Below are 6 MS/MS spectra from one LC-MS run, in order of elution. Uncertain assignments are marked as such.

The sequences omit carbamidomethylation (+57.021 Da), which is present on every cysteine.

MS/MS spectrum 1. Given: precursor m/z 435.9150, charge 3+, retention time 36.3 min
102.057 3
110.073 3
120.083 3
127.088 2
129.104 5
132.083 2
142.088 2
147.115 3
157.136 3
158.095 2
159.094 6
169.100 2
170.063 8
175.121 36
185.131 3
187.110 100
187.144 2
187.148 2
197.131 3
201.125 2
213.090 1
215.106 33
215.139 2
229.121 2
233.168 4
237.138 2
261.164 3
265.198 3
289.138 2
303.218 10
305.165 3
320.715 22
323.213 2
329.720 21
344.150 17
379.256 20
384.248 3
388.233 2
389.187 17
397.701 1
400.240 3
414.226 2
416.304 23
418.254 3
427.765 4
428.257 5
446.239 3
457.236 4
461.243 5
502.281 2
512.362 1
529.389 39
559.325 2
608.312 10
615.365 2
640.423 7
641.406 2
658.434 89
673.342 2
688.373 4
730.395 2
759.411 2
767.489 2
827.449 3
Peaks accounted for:
| m/z | ion |
|---|---|
| 175.12 | y1 |
| 388.23 | y3 |
| 502.28 | y4 |
| 615.37 | y5 |
| 730.40 | y6 |
| 827.45 | y7 |
| 414.23 | y7++ |
| 158.10 | y1-NH3 |
| 323.21 | b3-H2O |
| 673.34 | b6-NH3 |
| 110.07 | immonium H |
Possible identities: {"QIVHPDLNNVR picked at isotope +1": "90%"}
Calculated monoisotopic mass: 1303.6997 Da; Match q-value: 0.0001

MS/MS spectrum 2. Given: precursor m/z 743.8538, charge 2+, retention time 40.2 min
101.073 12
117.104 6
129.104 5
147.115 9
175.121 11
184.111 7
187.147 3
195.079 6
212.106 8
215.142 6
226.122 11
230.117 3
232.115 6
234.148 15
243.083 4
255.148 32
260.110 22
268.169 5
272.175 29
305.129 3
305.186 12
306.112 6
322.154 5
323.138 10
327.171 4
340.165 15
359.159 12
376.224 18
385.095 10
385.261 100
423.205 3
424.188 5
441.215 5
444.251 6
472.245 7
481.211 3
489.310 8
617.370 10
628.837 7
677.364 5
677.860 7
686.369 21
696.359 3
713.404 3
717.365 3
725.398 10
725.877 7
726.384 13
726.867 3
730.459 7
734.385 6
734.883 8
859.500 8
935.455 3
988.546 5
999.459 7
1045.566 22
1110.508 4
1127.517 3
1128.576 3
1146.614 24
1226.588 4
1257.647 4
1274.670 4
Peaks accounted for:
| m/z | ion |
|---|---|
| 147.12 | y1 |
| 999.46 | y9 |
| 1127.52 | y10 |
| 1226.59 | y11 |
| 260.11 | b2 |
| 129.10 | y1-H2O |
| 935.46 | y9-CH4SO |
| 232.12 | a2 |
| 101.07 | immonium Q |
Possible identities: {"VCVQGM(ox)TFDDAVK picked at isotope +1": "75%"}

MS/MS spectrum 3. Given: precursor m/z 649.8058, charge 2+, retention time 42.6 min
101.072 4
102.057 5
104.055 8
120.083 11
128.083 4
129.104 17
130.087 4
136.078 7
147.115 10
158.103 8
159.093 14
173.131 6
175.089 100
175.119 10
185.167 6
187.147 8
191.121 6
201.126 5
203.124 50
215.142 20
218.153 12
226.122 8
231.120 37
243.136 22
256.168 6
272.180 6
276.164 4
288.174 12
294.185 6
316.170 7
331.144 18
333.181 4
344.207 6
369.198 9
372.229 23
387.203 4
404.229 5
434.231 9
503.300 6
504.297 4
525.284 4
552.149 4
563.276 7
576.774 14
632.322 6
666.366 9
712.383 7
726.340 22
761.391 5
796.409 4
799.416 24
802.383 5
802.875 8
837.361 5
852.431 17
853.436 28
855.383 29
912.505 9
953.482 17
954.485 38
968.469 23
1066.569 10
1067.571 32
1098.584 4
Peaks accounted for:
| m/z | ion |
|---|---|
| 147.12 | y1 |
| 218.15 | y2 |
| 333.18 | y3 |
| 434.23 | y4 |
| 563.28 | y5 |
| 726.34 | y6 |
| 855.38 | y7 |
| 968.47 | y8 |
| 331.14 | b3 |
| 129.10 | y1-H2O |
| 130.09 | y1-NH3 |
| 201.13 | y2-NH3 |
| 576.77 | y9-H2O++ |
| 101.07 | a2 |
| 102.06 | immonium E |
| 136.08 | immonium Y |
| 159.09 | immonium W |
Possible identities: {"GAW(ox)LEYETDAK": "70%"}

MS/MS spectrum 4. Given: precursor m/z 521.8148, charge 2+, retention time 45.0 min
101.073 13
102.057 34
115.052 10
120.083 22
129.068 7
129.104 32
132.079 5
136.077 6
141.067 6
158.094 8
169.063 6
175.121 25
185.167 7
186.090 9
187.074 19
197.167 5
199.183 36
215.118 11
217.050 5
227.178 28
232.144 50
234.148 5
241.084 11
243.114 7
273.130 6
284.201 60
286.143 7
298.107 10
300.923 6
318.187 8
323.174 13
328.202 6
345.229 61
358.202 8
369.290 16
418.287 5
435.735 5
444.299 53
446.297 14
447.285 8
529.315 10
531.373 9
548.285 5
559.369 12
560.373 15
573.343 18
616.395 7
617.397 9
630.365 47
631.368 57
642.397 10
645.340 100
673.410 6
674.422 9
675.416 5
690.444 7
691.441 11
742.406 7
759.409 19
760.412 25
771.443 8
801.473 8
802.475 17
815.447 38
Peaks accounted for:
| m/z | ion |
|---|---|
| 175.12 | y1 |
| 548.29 | y5 |
| 645.34 | y6 |
| 323.17 | y6++ |
| 815.45 | y8 |
| 227.18 | b2 |
| 284.20 | b3 |
| 158.09 | y1-NH3 |
| 199.18 | a2 |
Possible identities: {"LLGLPASNTR picked at isotope +1": "99%"}
Calculated monoisotopic mass: 1040.5978 Da; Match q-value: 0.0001

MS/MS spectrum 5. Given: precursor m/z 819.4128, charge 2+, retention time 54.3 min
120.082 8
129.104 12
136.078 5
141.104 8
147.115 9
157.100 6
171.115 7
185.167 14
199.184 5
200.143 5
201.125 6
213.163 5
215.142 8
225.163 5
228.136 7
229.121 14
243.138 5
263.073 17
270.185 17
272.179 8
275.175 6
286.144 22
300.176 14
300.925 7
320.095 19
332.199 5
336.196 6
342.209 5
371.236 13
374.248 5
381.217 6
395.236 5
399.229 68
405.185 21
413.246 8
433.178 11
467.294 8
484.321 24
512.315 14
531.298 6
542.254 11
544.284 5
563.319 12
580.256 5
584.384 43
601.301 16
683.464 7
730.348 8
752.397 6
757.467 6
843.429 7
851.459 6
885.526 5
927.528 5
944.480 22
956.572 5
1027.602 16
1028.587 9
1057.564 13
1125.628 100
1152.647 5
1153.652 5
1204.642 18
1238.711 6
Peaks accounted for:
| m/z | ion |
|---|---|
| 147.12 | y1 |
| 275.18 | y3 |
| 332.20 | y4 |
| 544.28 | y6 |
| 601.30 | y7 |
| 730.35 | y8 |
| 843.43 | y9 |
| 944.48 | y10 |
| 1057.56 | y11 |
| 1204.64 | y12 |
| 263.07 | b2 |
| 320.10 | b3 |
| 433.18 | b4 |
| 580.26 | b5 |
| 129.10 | y1-H2O |
| 405.19 | a4 |
| 286.14 | int(DGI) |
| 374.25 | int(IFI) |
| 120.08 | immonium F |
Possible identities: {"M(ox)DGIFITIEGPDGAGK picked at isotope +1": "99%"}
Calculated monoisotopic mass: 1635.7814 Da; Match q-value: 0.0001

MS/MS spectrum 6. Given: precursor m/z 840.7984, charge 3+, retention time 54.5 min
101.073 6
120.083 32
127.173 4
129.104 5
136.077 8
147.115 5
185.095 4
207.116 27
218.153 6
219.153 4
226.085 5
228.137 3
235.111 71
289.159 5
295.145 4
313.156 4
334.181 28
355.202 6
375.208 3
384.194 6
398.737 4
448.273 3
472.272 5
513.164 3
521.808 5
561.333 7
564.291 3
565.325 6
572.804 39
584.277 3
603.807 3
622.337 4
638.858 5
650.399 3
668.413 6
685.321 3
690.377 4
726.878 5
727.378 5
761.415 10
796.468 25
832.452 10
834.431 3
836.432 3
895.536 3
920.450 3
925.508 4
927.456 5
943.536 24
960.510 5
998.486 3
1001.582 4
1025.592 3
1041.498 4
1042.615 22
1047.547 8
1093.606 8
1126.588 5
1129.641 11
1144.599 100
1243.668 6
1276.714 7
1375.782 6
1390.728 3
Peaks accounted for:
| m/z | ion |
|---|---|
| 147.12 | y1 |
| 218.15 | y2 |
| 561.33 | y5 |
| 690.38 | y6 |
| 761.42 | y7 |
| 832.45 | y8 |
| 960.51 | y9 |
| 1047.55 | y10 |
| 1144.60 | y11 |
| 572.80 | y11++ |
| 1243.67 | y12 |
| 622.34 | y12++ |
| 1390.73 | y13 |
| 1093.61 | y20++ |
| 235.11 | b2 |
| 334.18 | b3 |
| 1001.58 | b9 |
| 1129.64 | b10 |
| 565.33 | b10++ |
| 1276.71 | b11 |
| 638.86 | b11++ |
| 1375.78 | b12 |
| 129.10 | y1-H2O |
| 1126.59 | y11-H2O |
| 564.29 | y11-NH3++ |
| 207.12 | a2 |
| 185.10 | int(PS) |
| 228.14 | int(VQ) |
| 295.15 | int(PSQ-H2O) |
| 313.16 | int(PSQ) |
| 355.20 | int(PEK) |
| 375.21 | int(VQF) |
| 384.19 | int(PSQA) |
| 584.28 | int(PSQAAE) |
| 101.07 | immonium Q |
| 120.08 | immonium F |
| 136.08 | immonium Y |
Possible identities: {"AYVPEKLTVQFVPSQAAETLEAK picked at isotope +1": "99%"}
Calculated monoisotopic mass: 2518.3319 Da; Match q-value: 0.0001

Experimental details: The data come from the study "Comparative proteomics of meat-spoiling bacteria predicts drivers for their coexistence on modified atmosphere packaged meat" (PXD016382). Peptides were generated by digestion with trypsin. The fragmentation method was HCD, and the measurements were made on Q Exactive HF-X.